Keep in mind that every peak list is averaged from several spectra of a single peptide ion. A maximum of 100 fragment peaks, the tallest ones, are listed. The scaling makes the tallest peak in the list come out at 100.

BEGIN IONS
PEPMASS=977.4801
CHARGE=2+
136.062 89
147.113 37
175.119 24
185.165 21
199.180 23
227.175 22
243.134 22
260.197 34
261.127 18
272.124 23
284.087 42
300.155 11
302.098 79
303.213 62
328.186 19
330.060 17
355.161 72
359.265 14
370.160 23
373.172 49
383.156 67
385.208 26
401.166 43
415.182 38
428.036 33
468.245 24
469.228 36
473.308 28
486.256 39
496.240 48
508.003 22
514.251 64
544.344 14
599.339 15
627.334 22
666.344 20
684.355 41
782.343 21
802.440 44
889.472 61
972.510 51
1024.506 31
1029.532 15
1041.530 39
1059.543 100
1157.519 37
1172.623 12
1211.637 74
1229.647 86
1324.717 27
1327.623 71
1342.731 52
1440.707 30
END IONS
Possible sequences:
* EGDVLLGIST[+79.9663]SGNSANVIK	favoured, 65%
* EGDVLLGIS[+79.9663]TSGNSANVIK	outside chance, 20%
* EGDVLLGISTS[+79.9663]GNSANVIK	outside chance, 15%
Protein match: Phosphoheptose isomerase (gmhA, P63224); Residues: 111-129; Species: Escherichia coli
Explained peaks (top candidate): y1+ 147.113, int. LL-CO 199.180, int. LL 227.175, y2+ 260.197, int. GDV 272.124, b3-H2O+ 284.087, b3+ 302.098, int. DVL 328.186, y3+ 359.265, a4+ 373.172, b4-H2O+ 383.156, int. GDVL 385.208, b4+ 401.166, y4+ 473.308, a5+ 486.256, b5-H2O+ 496.240, b5+ 514.251, y5+ 544.344, a6+ 599.339, b6+ 627.334, b7-H2O+ 666.344, b7+ 684.355, y8+ 802.440, y9+ 889.472, y10-H3PO4+ 972.510, y11-H3PO4+ 1059.543, y11+ 1157.519, y12-H3PO4+ 1172.623, y13-H3PO4+ 1229.647, y13+ 1327.623, y14-H3PO4+ 1342.731, y14+ 1440.707

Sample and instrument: The biological source of the sample is Escherichia coli. Precursors were fragmented using HCD.